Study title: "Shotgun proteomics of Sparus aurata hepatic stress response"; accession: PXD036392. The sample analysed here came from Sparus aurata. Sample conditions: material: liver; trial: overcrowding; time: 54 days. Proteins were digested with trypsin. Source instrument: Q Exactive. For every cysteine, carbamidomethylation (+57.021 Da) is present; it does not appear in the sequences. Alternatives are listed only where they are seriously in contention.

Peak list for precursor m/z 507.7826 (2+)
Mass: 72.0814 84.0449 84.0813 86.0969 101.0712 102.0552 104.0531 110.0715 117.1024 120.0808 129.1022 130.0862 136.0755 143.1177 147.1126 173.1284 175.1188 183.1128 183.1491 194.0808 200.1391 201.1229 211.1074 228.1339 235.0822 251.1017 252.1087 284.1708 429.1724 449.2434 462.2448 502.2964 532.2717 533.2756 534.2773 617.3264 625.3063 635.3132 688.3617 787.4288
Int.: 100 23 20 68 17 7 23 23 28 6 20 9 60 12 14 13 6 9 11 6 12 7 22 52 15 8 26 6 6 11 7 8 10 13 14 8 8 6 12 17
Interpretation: VQVADQNIK
Confidence: 99%
Lower-ranked matches: -
Modifications: none
Molecular formula: C43H75N13O15
Error: +0.1 ppm
Cleavages seen: 5 of 8
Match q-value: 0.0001
Protein: Signal transducer and activator of transcription (STAT1, A0A671XHP9)
Neutral mass: 1013.551 Da
Order not shown by the fragments: V1-Q2, Q6-I8
Peak identities: 147.1126 (y1+) | 502.2964 (y4+) | 617.3264 (y5+) | 688.3617 (y6+) | 787.4288 (y7+) | 228.1339 (b2+) | 129.1022 (y1-H2O+) | 130.0862 (y1-NH3+) | 449.2434 (y8-H2O++) | 211.1074 (b2-NH3+) | 200.1391 (a2+) | 429.1724 (internal ADQN) | 72.0814 (imm(V)) | 84.0449 (imm(Q-NH3)) | 84.0813 (imm(K-NH3)) | 86.0969 (imm(L/I)) | 101.0712 (imm(Q))